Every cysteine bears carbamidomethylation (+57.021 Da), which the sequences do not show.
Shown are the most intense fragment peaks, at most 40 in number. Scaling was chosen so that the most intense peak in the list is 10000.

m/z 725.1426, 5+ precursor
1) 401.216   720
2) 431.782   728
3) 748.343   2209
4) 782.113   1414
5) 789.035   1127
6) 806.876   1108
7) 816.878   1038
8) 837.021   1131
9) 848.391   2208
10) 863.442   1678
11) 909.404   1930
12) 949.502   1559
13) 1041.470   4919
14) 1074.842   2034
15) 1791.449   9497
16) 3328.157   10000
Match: TLWVGDLLHWM[Oxidation]DETYLHTCFSHTNEVSSVK [low, 60%] or something unlisted [low, 40%]
Precursor neutral mass: 3620.677 Da
Matched peaks: 401.216 b3; 748.343 y13++; 806.876 b13++; 816.878 y14++; 848.391 b14-H2O++; 863.442 y8; 1041.470 y26+++

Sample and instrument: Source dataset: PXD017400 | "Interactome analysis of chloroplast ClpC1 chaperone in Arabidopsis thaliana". The sample was sourced from Arabidopsis thaliana. Conditions of this sample: material: rosette leaf, StrepTactin affinity eluate. The digesting enzyme was trypsin. These spectra were measured on Q Exactive.